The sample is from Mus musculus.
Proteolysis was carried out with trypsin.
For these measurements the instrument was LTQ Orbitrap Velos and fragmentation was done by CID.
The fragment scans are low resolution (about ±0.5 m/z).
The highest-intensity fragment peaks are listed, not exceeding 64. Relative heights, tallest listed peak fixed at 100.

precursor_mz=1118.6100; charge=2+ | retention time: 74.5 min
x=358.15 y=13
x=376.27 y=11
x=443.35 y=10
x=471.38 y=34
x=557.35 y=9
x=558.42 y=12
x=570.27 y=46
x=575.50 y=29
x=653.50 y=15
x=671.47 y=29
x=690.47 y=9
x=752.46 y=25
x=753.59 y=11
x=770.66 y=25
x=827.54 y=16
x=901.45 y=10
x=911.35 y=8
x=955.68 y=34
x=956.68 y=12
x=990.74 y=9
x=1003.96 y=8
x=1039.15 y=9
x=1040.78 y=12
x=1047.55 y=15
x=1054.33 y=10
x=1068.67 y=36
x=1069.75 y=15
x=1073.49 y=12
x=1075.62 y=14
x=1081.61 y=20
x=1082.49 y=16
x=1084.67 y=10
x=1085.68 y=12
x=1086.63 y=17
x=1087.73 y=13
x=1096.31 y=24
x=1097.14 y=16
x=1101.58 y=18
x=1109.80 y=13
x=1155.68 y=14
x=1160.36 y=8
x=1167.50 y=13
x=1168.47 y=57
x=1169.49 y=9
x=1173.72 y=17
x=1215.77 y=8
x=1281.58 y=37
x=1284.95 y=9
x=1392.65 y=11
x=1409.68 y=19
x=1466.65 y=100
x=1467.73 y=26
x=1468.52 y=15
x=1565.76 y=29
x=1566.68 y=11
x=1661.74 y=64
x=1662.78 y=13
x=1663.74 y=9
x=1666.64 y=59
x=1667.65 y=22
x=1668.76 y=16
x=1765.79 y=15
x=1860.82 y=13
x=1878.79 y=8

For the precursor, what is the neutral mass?
2235.205 Da; that is (m/z − 1.00728) times 2.

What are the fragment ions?
376.27 y1+
575.50 y3+
690.47 y4+
1081.61 y6+
1168.47 y7+
1281.58 y8+
1409.68 y9+
1466.65 y10+
1565.76 y11+
1666.64 y12+
1765.79 y13+
1878.79 y14+
358.15 b2+
471.38 b3+
570.27 b4+
671.47 b5+
770.66 b6+
827.54 b7+
955.68 b8+
1068.67 b9+
1155.68 b10+
1661.74 b13+
1860.82 b15+
557.35 y3-H2O+
558.42 y3-NH3+
1392.65 y9-NH3+
653.50 b5-H2O+
752.46 b6-H2O+
443.35 a3+
1109.80 precursor-H2O++
753.59 b6-H2O+ iso1
956.68 b8+ iso1
1069.75 b9+ iso1
1082.49 y6+ iso1
1169.49 y7+ iso1
1467.73 y10+ iso1
1566.68 y11+ iso1
1662.78 b13+ iso1
1667.65 y12+ iso1

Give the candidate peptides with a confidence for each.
{"[+229.1629]-GALVTVGQLSC[+125.0477]YDQAK[+229.1629]": 0.99}

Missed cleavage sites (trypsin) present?
Missed cleavages: none.